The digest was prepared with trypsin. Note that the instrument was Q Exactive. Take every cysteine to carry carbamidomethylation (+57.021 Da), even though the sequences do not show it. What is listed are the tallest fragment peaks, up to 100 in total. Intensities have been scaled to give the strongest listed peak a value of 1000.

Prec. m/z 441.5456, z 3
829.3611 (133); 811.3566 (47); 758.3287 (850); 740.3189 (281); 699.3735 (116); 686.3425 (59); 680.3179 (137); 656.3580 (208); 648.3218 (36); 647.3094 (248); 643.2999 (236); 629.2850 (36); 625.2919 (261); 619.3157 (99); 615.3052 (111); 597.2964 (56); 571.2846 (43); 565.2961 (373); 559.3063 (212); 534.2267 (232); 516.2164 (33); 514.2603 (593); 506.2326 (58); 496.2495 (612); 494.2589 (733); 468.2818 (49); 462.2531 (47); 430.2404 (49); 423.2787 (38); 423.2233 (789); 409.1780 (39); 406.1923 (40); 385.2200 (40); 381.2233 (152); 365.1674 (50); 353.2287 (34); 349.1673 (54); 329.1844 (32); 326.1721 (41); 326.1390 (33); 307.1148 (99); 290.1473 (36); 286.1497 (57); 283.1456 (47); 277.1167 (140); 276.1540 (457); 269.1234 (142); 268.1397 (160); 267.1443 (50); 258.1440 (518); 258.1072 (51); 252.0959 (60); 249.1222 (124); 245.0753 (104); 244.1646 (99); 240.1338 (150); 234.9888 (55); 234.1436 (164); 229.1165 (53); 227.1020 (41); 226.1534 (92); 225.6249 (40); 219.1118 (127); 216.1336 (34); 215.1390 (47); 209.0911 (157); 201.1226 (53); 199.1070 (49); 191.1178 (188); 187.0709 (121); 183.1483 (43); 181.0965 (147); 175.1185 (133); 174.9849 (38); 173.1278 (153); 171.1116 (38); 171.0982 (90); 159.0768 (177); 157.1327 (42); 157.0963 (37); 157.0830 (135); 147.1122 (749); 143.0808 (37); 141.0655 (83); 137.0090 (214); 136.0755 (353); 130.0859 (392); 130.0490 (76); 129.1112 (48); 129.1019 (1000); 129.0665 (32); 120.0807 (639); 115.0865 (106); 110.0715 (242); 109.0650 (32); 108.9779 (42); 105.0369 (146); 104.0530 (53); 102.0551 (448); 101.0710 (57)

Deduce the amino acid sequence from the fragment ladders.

The precursor appears at m/z 441.5456 with charge 3+; its neutral mass is 1321.615 Da.

y series, reading in from the C-terminus, initial value water plus a proton (19.018):
y1 147.1122: +128.0944 = K
y2 276.1540: +129.0418 = E
y3 423.2233: +147.0693 = F
y4 494.2589: +71.0356 = A
y5 565.2961: +71.0372 = A
y6 680.3179: +115.0218 = D
MH+ - last y ion: 642.30 = a gap of unknown composition

b ions in order from the N-terminus, measured from a proton (1.007):
b2 286.1497: +285.1424 = possibly E + R, or V + W (order not shown)
b4 514.2603: +228.1106 = possibly D + L/I, or E + V, or M + P (order not shown)
b5 643.2999: +129.0396 = E
b6 758.3287: +115.0288 = D
b7 829.3611: +71.0324 = A

Sequence with mass gaps: (285.1424 Da)(228.1106 Da)EDAAFEK.

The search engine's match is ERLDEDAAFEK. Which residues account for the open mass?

The gap of 285.1424 is ER, calculated 285.144.
The gap of 228.1106 is LD, calculated 228.111.
The whole peptide comes to 1321.615 Da, against 1321.615 measured.

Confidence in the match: near certain
Peak assignments:
147.1122,y(1)
276.1540,y(2)
423.2233,y(3)
494.2589,y(4)
565.2961,y(5)
680.3179,y(6)
597.2964,y(10)(2+)
286.1497,b(2)
514.2603,b(4)
643.2999,b(5)
758.3287,b(6)
829.3611,b(7)
129.1019,y(1)-H2O
130.0859,y(1)-NH3
258.1440,y(2)-H2O
406.1923,y(3)-NH3
268.1397,b(2)-H2O
269.1234,b(2)-NH3
381.2233,b(3)-H2O
191.1178,b(3)-H2O(2+)
496.2495,b(4)-H2O
249.1222,b(4)-NH3(2+)
625.2919,b(5)-H2O
740.3189,b(6)-H2O
811.3566,b(7)-H2O
102.0551,a(1)
615.3052,a(5)
115.0865,int AA-CO
143.0808,int AA
159.0768,int DA-CO
187.0709,int DA
201.1226,int LD-CO
219.1118,int AF
229.1165,int LD
245.0753,int DE
258.1072,int DAA
277.1167,int FE
290.1473,int AAF
385.2200,int RLD
120.0807,immonium F
129.1112,immonium R